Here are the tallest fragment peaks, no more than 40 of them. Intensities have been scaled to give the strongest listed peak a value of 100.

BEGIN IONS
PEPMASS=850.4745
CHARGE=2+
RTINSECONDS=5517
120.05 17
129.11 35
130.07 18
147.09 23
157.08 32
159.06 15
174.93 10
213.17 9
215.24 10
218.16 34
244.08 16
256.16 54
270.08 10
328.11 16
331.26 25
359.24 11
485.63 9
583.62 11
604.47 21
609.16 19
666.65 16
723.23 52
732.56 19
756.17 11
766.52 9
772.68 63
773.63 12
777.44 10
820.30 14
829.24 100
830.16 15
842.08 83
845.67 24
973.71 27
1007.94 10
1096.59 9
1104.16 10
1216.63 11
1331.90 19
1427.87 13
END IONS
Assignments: 147.09: y1 | 218.16: y2 | 331.26: y3 | 604.47: y5 | 732.56: y6 | 845.67: y7 | 973.71: y8 | 1216.63: y10 | 609.16: y10²⁺ | 1331.90: y11 | 666.65: y11²⁺ | 723.23: y12²⁺ | 772.68: y13²⁺ | 157.08: b1 | 256.16: b2 | 1096.59: b9 | 777.44: b13²⁺ | 1427.87: y12-NH3 | 129.11: a1 | 159.06: imm W
Candidate peptides:
  [Carbamyl]-IVLDNEKIQSWLAK - 85%
Modifications: carbamylation on the N-terminus | Theoretical neutral mass: 1698.9305 Da | Explained intensity: 56% | Backbone bonds with an ion: 11 of 13 | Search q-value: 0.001 | Protein: Small ribosomal subunit protein bS16 (rpsP, A9W0G1) | Position in protein: 52-65 | Taxon: Methylorubrum extorquens | Measured neutral mass: 1698.934 Da

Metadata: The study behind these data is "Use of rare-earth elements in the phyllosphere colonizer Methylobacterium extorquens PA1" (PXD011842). The sample analysed here came from Methylorubrum extorquens PA1. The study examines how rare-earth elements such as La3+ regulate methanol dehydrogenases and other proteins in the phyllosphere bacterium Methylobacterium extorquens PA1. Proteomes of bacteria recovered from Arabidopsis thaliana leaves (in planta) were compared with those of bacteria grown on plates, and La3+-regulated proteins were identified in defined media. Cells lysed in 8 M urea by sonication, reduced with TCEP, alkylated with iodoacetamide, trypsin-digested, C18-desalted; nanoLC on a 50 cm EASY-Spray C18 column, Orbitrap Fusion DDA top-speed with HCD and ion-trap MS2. Protease for the digest: trypsin. MS/MS on Orbitrap Fusion, fragmentation by HCD. Fragment tolerance: 0.5 m/z.